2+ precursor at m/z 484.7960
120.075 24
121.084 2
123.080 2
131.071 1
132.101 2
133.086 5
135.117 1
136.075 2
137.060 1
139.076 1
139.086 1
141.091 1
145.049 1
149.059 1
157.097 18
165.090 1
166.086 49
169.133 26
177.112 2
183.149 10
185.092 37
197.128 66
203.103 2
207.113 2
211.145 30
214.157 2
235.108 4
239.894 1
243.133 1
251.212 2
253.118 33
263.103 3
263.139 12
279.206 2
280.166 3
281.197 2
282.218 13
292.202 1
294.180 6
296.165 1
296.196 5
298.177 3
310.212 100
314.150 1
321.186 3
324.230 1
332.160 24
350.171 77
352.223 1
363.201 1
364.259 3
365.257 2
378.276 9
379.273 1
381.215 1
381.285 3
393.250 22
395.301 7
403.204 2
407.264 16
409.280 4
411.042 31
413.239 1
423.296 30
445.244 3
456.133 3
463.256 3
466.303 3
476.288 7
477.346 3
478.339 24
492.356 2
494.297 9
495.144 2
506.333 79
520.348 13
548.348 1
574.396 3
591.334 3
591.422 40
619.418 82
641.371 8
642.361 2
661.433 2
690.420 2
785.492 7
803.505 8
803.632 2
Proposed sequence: LPVPVIPSF
Certainty: 0.99
Modified residues: none | Explained intensity: 78% | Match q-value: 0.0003 | From protein: Intermembrane lipid transfer protein VPS13B (VPS13B, Q7Z7G8) | Precursor neutral mass: 967.577 Da
Annotation:
- 166.086: y1
- 253.118: y2
- 350.171: y3
- 463.256: y4
- 211.145: b2
- 310.212: b3
- 407.264: b4
- 506.333: b5
- 619.418: b6
- 803.505: b8
- 235.108: y2-H2O
- 332.160: y3-H2O
- 445.244: y4-H2O
- 641.371: y6-H2O
- 292.202: b3-H2O
- 785.492: b8-H2O
- 183.149: a2
- 282.218: a3
- 379.273: a4
- 478.339: a5
- 591.422: a6
- 157.097: internal PS-CO
- 169.133: internal PV-CO
- 185.092: internal PS
- 197.128: internal PV
- 280.166: internal IPS-H2O
- 294.180: internal PVP
- 296.196: internal VPV
- 298.177: internal IPS
- 393.250: internal PVPV
- 409.280: internal VPVI
- 494.297: internal PVIPS

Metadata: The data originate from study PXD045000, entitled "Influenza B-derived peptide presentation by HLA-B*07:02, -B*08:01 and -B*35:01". Sample origin: Homo sapiens. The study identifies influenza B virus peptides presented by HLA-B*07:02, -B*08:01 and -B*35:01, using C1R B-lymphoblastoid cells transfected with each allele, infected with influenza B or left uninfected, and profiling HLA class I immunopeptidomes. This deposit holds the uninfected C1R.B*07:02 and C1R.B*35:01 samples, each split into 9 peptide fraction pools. Take into account that no protease digestion was applied to these peptides. Spectra were acquired on Q Exactive.